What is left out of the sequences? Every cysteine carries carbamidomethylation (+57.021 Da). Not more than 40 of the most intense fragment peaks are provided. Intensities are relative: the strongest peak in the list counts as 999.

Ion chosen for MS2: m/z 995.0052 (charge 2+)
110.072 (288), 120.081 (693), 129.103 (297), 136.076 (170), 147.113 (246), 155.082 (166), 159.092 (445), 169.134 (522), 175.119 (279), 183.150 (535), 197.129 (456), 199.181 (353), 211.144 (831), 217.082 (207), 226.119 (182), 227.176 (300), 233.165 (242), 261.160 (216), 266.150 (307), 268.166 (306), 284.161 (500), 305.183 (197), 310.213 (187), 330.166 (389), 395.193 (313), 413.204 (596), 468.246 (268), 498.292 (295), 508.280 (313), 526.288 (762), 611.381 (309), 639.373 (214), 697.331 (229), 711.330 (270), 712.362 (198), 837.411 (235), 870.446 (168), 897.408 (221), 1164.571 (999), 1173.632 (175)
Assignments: y1-H2O at 129.10 | Y immonium at 136.08 | y1 at 147.11 | int PG at 155.08 | W immonium at 159.09 | int PV-CO at 169.13 | a2 at 183.15 | int PV at 197.13 | b2 at 211.14 | int SE at 217.08 | int PVS-H2O at 266.15 | int PGL at 268.17 | int PVS at 284.16 | y3 at 305.18 | b3 at 310.21 | int SEL at 330.17 | int PVSE at 413.20 | y4 at 468.25 | a5 at 498.29 | b5-H2O at 508.28 | b5 at 526.29 | a6 at 611.38 | b6 at 639.37 | int PGLWNE at 697.33 | y6 at 711.33 | y7 at 897.41 | y10 at 1164.57
Top hit: LPVSELWPGLWNEYSAK
Posterior probability: 99%
Modified residues: none | Error: -4.3 ppm | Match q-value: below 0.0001 | Protein match: Bromodomain protein-3 (bdp-3, V5IPQ4) | Residues: 462-478 | Measured neutral mass: 1987.996 Da | Stretches of unproven order: L1-P2, S4-E5, P8-L10, N12-E13, S15-A16

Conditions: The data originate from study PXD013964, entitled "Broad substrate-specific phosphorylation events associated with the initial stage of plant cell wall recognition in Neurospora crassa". Species: Neurospora crassa. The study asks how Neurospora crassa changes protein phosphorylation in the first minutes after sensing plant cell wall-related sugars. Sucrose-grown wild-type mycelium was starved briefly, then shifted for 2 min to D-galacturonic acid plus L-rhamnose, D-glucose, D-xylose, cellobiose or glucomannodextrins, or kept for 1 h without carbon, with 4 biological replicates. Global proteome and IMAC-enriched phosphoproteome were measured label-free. Experimental condition: strain: FGSC 2489; genotype: wild type; medium: Vogel's salts, pre-grown on 2% sucrose; treatment: D-galacturonic acid + L-rhamnose; dose: 1 mM each; time: 2 minute. Digested with trypsin. The experiment used Q Exactive as its mass spectrometer.